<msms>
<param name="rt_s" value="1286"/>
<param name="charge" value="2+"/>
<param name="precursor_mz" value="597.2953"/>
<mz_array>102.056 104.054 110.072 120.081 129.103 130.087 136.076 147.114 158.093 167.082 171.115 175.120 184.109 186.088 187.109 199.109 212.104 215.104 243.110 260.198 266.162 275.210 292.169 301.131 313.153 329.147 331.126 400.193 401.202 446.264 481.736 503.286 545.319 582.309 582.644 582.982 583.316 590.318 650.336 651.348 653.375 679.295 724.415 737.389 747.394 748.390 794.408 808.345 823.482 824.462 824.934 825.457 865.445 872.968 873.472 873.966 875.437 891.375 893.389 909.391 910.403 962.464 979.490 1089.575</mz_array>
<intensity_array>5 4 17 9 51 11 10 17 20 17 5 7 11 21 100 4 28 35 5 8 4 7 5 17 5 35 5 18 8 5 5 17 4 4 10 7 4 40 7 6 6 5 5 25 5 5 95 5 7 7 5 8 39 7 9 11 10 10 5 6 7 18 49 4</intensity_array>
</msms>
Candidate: DVNAGFSGGEIK
Match confidence: confident, 99%
PTMs: none | Formula: C51H80N14O19 | Calculated monoisotopic mass: 1192.5724 Da | Precursor mass error: +3.0 ppm | Cleavages seen: 9 of 11 | Protein: ABC transporter ATP-binding protein (C3Y92_11285, A0A4P6HKW6) | Residues: 126-137 | Observed mass: 1192.576 Da
Assignments:
- 102.056: Imm-E
- 120.081: Imm-F
- 129.103: y1-H2O
- 130.087: y1-NH3
- 147.114: y1
- 158.093: NA-CO internal
- 186.088: NA internal
- 187.109: a2
- 215.104: b2
- 243.110: NAG internal
- 260.198: y2
- 329.147: b3
- 331.126: SGGE internal
- 446.264: y4
- 481.736: y10-NH3++
- 503.286: y5
- 590.318: y6
- 737.389: y7
- 794.408: y8
- 865.445: y9
- 962.464: y10-NH3
- 979.490: y10

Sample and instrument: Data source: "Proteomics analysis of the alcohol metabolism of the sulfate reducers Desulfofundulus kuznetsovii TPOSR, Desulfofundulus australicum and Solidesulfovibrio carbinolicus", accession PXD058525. Experimental condition: material: cells; genotype: wild type; treatment: electron donor: methanol; dose: 20 mM; medium: sulfate basal medium with cobalt and vitamin B12; time: mid-exponential phase. Cleavage enzyme: trypsin. Mass spectrometer: Orbitrap Exploris 480. Fragmentation method: HCD.